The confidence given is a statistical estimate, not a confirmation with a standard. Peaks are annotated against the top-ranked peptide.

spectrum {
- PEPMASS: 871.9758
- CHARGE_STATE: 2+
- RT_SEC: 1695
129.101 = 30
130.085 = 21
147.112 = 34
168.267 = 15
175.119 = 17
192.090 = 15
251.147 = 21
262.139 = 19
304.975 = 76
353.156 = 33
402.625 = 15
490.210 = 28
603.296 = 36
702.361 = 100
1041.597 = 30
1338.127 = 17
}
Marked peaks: 147.112: y1, 262.139: y2, 1041.597: y9, 353.156: b4, 490.210: b5, 603.296: b6, 702.361: b7, 129.101: y1-H2O, 130.085: y1-NH3, 251.147: int(HL)
Potential peptides:
  SAGHHLVPVKENLVDK: fairly confident
Chemical formula: C77H127N23O23
Error: -6.0 ppm
Explained intensity: 70%
Measured neutral mass: 1741.937 Da

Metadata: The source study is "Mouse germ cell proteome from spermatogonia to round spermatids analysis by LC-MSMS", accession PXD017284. The sample was sourced from Mus musculus. Recorded for this sample: material: male germ cells; fraction: fraction 2. For digestion, trypsin was used. Spectra were recorded on Q Exactive HF using HCD fragmentation.